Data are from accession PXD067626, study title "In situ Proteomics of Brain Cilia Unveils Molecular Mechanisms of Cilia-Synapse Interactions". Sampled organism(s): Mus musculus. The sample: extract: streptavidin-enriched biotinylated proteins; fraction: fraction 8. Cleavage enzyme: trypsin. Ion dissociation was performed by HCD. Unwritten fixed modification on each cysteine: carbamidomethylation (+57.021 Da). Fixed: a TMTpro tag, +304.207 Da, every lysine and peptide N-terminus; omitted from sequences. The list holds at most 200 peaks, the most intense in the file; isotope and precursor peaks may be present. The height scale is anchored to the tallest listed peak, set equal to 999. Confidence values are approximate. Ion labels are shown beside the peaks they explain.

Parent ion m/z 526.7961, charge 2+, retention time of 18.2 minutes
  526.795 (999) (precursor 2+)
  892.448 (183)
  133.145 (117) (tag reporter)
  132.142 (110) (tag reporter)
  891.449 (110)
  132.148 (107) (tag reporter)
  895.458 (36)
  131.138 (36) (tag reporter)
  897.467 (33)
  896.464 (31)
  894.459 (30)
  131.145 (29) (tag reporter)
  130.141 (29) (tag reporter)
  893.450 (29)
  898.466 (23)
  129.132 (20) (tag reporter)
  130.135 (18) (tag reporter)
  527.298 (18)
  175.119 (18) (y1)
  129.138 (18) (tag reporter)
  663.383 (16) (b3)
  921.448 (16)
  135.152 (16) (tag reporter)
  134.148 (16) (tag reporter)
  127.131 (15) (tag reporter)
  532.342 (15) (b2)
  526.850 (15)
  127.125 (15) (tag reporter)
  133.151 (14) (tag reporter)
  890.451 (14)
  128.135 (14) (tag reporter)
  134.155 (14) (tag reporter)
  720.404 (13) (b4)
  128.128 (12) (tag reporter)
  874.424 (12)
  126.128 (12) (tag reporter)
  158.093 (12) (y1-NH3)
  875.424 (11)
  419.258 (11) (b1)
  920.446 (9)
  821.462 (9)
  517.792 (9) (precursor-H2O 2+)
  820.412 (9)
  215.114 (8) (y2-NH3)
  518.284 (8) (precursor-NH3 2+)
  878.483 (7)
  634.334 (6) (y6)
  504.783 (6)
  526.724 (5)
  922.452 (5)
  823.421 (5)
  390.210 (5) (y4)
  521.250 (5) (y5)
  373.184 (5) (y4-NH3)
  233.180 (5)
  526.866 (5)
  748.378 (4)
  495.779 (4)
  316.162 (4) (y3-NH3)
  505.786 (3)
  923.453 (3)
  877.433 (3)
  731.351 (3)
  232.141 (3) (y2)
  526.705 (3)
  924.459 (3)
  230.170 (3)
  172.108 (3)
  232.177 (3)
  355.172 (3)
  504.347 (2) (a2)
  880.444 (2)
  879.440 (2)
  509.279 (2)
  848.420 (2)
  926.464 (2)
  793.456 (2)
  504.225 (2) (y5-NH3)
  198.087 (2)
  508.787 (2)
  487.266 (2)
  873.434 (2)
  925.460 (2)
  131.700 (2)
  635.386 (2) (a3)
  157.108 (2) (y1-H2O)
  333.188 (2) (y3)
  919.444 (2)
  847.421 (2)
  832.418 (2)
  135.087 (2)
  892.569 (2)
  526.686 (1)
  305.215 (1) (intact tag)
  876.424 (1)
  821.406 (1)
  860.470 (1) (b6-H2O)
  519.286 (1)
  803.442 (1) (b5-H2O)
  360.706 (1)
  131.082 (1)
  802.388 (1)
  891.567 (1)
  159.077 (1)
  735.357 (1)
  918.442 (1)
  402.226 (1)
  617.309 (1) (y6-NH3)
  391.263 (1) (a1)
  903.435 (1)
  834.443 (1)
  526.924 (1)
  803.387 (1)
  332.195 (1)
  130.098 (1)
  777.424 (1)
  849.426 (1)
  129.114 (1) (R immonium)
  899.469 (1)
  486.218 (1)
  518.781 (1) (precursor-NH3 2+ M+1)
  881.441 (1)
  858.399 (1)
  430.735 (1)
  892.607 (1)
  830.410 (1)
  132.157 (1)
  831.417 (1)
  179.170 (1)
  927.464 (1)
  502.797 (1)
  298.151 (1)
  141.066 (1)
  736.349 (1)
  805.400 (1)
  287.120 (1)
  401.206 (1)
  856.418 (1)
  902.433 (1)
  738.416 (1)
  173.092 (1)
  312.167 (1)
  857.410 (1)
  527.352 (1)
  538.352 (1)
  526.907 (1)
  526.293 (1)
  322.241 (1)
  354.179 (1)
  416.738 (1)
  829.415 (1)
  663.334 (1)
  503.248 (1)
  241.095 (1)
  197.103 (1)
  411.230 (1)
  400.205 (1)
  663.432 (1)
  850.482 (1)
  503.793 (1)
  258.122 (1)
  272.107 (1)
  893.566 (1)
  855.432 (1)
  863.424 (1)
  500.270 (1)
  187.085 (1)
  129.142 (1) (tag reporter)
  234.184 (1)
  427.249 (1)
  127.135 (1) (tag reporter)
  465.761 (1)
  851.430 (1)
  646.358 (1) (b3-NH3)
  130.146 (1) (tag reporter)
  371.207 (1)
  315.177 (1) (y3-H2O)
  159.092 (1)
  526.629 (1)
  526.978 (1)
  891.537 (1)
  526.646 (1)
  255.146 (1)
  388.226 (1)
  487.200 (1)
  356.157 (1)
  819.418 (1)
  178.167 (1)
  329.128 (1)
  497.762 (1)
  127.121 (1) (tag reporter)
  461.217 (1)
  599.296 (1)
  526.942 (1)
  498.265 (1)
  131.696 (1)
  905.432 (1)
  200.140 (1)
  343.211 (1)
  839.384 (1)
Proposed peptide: NLMGTGR
Confidence in the match: 0.99
Mods: only the fixed ones; Theoretical neutral mass: 1051.5769 Da; Intensity explained: 70%; Bonds covered: 6 of 6; Protein: Dedicator of cytokinesis protein 3 (Dock3, Q8CIQ7); Residues: 1669-1675; Organism: Mus musculus; Order taken from the database: none